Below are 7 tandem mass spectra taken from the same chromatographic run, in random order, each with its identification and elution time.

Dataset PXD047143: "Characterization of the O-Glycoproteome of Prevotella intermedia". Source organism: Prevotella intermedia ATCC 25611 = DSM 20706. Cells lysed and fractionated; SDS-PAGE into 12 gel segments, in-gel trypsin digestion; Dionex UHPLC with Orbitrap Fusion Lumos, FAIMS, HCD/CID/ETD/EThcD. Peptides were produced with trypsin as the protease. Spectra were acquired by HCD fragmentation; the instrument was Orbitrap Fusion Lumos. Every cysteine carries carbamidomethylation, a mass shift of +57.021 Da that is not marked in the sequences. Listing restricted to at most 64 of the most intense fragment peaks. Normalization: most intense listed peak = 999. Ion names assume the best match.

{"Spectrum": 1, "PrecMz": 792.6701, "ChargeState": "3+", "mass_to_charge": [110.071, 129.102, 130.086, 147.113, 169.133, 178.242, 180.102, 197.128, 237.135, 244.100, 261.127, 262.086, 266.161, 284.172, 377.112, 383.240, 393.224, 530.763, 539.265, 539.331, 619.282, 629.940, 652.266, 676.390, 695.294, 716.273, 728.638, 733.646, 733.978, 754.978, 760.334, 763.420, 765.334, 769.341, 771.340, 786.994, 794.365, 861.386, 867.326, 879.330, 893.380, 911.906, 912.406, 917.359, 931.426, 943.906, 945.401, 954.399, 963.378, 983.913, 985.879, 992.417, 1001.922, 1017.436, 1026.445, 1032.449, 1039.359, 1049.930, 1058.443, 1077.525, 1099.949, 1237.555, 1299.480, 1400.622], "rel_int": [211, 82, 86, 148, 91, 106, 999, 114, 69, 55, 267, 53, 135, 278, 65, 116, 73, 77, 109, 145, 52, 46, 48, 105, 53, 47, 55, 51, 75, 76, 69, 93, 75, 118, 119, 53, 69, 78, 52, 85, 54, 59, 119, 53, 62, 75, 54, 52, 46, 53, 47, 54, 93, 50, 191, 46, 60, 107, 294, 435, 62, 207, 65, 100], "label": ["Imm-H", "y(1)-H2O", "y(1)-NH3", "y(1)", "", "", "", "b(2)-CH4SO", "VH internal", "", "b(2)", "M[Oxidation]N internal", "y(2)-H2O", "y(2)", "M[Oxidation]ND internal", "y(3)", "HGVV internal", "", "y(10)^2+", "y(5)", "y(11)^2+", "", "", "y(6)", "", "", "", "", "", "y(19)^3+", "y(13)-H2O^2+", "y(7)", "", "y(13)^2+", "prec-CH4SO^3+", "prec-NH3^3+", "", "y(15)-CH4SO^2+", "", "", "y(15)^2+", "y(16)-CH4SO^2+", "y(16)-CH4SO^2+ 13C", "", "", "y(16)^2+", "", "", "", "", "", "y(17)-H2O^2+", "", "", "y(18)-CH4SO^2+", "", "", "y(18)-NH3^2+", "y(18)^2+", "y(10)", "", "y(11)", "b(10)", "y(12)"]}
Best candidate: LM[Oxidation]NDTTM[Oxidation]HYCPGCSHGVVHK, confident
tR = 20.8 min

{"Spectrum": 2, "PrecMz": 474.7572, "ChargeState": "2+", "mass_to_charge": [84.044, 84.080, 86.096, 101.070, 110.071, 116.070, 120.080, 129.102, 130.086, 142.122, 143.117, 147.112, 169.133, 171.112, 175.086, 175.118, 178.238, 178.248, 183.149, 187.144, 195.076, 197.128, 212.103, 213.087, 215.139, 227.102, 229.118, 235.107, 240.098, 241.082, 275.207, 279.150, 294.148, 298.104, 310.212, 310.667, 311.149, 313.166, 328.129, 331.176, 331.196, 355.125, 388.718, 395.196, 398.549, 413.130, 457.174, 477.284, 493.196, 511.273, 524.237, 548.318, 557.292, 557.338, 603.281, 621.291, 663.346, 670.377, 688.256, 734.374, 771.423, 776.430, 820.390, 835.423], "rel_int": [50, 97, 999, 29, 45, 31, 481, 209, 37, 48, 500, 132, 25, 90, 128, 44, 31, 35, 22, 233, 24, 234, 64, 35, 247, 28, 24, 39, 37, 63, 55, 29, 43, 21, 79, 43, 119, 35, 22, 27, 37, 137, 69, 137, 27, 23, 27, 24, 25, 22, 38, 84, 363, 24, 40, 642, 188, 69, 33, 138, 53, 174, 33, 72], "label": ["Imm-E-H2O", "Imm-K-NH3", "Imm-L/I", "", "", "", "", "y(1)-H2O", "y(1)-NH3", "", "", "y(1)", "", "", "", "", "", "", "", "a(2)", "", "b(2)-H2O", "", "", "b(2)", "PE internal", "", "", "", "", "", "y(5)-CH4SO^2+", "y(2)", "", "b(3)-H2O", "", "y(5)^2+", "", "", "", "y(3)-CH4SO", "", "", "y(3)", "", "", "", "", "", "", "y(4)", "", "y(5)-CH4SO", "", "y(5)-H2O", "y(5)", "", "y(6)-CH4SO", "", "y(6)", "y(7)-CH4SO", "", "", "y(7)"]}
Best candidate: ITIPETM[Oxidation]K, confident
tR = 26.5 min

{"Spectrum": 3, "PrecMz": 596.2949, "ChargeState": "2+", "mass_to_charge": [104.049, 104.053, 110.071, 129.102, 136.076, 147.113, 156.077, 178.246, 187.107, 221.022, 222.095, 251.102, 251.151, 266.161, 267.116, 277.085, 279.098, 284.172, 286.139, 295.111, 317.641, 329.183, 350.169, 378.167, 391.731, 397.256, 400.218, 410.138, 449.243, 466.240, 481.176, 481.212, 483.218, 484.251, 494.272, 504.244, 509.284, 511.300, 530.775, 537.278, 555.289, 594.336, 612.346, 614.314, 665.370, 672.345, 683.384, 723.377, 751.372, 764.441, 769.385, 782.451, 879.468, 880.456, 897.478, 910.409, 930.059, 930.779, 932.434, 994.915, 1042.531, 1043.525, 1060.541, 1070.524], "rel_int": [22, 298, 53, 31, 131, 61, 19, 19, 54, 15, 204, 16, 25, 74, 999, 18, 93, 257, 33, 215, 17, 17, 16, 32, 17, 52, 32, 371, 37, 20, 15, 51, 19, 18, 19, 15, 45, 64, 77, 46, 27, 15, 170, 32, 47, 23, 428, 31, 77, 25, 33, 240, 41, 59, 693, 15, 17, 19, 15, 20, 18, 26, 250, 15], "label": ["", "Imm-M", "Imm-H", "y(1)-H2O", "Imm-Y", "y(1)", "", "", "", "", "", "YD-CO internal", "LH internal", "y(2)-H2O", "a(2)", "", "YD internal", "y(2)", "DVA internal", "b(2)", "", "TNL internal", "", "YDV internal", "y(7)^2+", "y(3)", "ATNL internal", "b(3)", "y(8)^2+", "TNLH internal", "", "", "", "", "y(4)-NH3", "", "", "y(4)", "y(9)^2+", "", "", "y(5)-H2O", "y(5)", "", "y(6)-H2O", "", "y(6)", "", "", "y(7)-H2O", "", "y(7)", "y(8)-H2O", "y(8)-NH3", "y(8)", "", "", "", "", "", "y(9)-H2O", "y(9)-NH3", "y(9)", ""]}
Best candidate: MYDVATNLHK, confident
tR = 25.9 min

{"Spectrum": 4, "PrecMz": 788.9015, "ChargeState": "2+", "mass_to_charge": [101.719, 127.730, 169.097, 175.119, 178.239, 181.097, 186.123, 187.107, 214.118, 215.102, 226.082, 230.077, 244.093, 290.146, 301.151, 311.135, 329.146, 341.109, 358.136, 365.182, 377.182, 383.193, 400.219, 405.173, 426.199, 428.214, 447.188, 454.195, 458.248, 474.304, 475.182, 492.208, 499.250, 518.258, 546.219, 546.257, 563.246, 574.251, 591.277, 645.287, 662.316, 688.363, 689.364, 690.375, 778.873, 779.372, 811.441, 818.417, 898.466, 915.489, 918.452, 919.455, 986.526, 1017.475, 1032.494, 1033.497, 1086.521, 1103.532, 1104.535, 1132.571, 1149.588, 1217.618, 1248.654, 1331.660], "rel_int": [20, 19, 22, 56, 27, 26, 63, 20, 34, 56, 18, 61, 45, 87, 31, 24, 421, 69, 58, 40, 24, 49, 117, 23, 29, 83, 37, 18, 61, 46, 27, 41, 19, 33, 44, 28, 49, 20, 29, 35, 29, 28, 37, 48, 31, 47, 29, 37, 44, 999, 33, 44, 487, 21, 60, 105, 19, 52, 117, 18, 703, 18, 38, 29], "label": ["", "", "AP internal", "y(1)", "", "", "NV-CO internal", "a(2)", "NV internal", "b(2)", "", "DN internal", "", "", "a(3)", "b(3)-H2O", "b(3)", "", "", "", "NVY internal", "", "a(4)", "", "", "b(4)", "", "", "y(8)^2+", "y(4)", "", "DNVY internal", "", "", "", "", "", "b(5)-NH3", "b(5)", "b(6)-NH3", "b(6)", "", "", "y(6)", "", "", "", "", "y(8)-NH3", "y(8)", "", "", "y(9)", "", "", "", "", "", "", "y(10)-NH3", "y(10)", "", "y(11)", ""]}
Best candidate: VDNVYAPQSEVSLR, confident
Likely also present: QDNLANTEAVLDDR, 2+, precursor 787.38. Ions: 244.093 is b(2), 290.146 is y(2), 358.136 is b(3), 405.173 is y(3), 518.258 is y(4), 688.363 is y(6), 918.452 is y(8), 1032.494 is y(9), 1103.532 is y(10)
tR = 35.0 min

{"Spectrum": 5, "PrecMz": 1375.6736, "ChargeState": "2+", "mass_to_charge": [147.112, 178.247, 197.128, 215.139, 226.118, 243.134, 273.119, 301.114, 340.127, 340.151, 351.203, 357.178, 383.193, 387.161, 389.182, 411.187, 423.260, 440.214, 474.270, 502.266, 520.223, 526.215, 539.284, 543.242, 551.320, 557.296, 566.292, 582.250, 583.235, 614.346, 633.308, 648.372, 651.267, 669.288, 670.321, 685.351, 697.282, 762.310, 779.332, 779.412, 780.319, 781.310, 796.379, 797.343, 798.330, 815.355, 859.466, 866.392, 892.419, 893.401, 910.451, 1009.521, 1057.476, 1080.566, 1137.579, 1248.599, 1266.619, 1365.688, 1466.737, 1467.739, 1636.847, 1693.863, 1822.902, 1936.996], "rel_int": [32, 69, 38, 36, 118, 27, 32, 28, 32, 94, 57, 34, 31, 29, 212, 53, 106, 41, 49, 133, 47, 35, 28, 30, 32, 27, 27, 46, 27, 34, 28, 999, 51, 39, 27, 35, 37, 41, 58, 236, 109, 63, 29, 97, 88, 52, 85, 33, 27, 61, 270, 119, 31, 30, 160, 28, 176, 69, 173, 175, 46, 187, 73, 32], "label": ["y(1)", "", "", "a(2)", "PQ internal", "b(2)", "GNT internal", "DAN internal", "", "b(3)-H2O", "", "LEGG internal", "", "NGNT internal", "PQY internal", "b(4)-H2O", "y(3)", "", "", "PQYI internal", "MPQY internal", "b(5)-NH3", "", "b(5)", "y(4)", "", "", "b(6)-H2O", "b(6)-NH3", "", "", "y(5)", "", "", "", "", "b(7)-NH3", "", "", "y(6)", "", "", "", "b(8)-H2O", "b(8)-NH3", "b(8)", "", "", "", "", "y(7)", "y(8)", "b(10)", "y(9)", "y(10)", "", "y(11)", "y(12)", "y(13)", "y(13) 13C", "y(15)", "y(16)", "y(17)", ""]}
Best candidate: ELDANGNTLEGGITVEGAVMMPQYIK, confident
tR = 52.0 min

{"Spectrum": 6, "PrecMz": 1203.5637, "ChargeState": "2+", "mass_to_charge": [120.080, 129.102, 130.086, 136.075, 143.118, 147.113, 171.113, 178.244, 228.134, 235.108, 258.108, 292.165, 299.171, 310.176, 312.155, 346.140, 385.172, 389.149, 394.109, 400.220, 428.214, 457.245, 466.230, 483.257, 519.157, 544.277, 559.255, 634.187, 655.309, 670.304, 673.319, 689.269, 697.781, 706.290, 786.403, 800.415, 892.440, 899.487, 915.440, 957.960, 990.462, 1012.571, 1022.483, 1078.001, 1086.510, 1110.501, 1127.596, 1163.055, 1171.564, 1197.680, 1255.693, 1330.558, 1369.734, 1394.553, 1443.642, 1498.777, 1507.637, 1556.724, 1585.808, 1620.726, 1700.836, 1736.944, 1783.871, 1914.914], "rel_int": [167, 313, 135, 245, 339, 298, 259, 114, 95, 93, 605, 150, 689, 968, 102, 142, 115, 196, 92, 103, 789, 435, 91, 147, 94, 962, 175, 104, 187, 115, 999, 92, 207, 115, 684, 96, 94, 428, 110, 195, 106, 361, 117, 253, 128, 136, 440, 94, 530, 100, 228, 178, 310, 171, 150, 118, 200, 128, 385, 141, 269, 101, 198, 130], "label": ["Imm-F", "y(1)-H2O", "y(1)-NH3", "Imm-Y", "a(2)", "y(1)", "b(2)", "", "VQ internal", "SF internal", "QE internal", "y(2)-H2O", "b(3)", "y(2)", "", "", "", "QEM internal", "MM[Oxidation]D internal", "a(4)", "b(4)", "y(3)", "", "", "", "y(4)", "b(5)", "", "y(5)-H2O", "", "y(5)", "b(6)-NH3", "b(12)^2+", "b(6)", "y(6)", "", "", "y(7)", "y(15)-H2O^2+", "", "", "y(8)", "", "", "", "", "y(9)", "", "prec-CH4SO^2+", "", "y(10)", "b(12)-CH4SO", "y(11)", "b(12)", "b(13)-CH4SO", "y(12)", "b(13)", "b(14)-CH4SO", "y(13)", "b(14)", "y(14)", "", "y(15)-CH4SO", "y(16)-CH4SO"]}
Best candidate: AVQEMM[Oxidation]DSENKDLLIESFYK, probable
tR = 41.8 min

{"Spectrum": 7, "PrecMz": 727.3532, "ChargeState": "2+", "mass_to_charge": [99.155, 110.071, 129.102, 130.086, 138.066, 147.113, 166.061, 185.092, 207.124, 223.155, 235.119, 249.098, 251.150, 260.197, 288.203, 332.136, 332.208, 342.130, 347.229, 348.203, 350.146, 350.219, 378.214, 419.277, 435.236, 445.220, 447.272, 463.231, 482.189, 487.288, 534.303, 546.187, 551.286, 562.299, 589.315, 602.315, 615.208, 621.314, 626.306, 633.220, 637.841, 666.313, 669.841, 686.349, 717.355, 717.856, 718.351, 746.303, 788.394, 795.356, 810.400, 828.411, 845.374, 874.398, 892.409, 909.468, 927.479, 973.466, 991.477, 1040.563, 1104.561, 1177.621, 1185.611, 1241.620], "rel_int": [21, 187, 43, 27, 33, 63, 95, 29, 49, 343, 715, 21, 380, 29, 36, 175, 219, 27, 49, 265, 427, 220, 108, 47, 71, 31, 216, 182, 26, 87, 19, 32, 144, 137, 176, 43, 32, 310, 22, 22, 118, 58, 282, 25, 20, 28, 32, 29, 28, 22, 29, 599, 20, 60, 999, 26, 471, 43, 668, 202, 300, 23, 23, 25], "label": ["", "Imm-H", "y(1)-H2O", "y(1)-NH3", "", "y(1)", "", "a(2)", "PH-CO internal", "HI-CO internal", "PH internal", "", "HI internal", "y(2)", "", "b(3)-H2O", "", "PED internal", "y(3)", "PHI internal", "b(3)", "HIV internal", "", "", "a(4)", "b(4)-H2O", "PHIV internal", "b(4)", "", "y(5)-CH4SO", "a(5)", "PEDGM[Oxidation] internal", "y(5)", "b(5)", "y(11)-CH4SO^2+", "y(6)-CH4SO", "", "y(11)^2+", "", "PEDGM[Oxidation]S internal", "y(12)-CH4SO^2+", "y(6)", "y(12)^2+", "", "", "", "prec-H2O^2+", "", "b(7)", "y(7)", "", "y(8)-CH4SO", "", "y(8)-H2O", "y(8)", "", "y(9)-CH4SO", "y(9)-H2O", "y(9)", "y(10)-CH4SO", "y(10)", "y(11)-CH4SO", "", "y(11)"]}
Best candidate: DPHIVPEDGM[Oxidation]SLK, confident
tR = 33.4 min